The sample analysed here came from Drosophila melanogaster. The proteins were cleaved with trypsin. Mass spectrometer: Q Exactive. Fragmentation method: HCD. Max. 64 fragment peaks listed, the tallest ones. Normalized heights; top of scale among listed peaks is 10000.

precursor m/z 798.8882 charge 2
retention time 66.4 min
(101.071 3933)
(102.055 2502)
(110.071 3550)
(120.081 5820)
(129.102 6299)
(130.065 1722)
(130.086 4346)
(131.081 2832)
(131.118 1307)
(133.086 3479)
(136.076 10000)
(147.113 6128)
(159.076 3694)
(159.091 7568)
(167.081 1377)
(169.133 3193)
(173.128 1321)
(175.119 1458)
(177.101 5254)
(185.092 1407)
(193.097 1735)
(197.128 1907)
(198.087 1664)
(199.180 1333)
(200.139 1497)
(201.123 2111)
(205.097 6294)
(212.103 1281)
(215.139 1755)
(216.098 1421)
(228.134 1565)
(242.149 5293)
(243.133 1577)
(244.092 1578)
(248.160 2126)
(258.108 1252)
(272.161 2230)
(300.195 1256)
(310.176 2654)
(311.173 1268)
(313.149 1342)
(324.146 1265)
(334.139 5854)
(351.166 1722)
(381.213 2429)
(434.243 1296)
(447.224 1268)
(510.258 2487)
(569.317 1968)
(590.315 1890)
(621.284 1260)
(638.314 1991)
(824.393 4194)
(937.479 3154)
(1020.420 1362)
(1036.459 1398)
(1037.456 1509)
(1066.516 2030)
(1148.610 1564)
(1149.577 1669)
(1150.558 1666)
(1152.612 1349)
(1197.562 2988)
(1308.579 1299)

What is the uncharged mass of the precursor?
1595.762 Da. Working: subtract the proton mass 1.00728 from the m/z, then multiply by 2.

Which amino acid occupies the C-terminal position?
The residue is lysine (K).

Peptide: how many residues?
Length: 13 residues.

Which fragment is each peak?
147.113 y1 +K
310.176 y2 +Y
381.213 y3 +A
510.258 y4 +E
638.314 y5 +Q
824.393 y6 +W
937.479 y7 +L
1066.516 y8 +E
1197.562 y9 +M
159.076 b2 +SA
272.161 b3 +I
129.102 y1-H2O
130.086 y1-NH3
621.284 y5-NH3
131.081 a2
101.071 immonium Q
102.055 immonium E
136.076 immonium Y
159.091 immonium W

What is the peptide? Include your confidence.
* SAIQMELWQEAYK (99%)

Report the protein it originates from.
Eukaryotic translation initiation factor 3 subunit A (eIF3a, Q9VN25), residues 243 to 255.

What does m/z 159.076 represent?
That's b2 at m/z 159.076, in other words the first 2 residues (SA), charge 1+.